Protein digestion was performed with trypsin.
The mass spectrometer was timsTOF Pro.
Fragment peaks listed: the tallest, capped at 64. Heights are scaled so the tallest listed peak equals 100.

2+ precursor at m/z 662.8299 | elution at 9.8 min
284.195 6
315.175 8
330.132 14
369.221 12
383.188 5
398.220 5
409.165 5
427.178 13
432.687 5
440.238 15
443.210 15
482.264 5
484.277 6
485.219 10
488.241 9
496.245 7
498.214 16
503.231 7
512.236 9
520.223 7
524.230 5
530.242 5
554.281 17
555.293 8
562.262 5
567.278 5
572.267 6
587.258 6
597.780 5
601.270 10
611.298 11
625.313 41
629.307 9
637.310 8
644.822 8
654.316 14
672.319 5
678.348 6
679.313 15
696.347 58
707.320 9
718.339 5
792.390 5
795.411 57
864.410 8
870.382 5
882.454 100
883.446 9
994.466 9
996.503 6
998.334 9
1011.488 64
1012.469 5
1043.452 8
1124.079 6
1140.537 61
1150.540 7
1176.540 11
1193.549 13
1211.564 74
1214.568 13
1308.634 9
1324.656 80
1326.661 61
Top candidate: LAEESVAANHQR [almost certain]
PTMs: none; Monoisotopic mass: 1323.6531 Da; Cleavages seen: 10 of 11; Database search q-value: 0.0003; Precursor neutral mass: 1323.645 Da; Order not fixed by the main ion series: H10-Q11
Assigned peaks:
284.195 6 unknown
315.175 8 unknown
330.132 14 unknown
369.221 12 unknown
383.188 5 unknown
398.220 5 y(7)++
409.165 5 unknown
427.178 13 unknown
432.687 5 unknown
440.238 15 y(3)
443.210 15 b(4)
482.264 5 unknown
484.277 6 unknown
485.219 10 unknown
488.241 9 unknown
496.245 7 unknown
498.214 16 unknown
503.231 7 b(10)-NH3++
512.236 9 b(5)-H2O
520.223 7 unknown
524.230 5 unknown
530.242 5 b(5)
554.281 17 y(4)
555.293 8 unknown
562.262 5 y(10)-NH3++
567.278 5 unknown
572.267 6 unknown
587.258 6 unknown
597.780 5 y(11)-NH3++
601.270 10 unknown
611.298 11 b(6)-H2O
625.313 41 y(5)
629.307 9 b(6)
637.310 8 unknown
644.822 8 unknown
654.316 14 prec-NH3++
672.319 5 unknown
678.348 6 unknown
679.313 15 y(6)-NH3
696.347 58 y(6)
707.320 9 unknown
718.339 5 unknown
792.390 5 unknown
795.411 57 y(7)
864.410 8 unknown
870.382 5 unknown
882.454 100 y(8)
883.446 9 unknown
994.466 9 y(9)-NH3
996.503 6 unknown
998.334 9 unknown
1011.488 64 y(9)
1012.469 5 unknown
1043.452 8 unknown
1124.079 6 unknown
1140.537 61 y(10)
1150.540 7 b(11)
1176.540 11 unknown
1193.549 13 y(11)-H2O
1211.564 74 y(11)
1214.568 13 unknown
1308.634 9 unknown
1324.656 80 prec
1326.661 61 unknown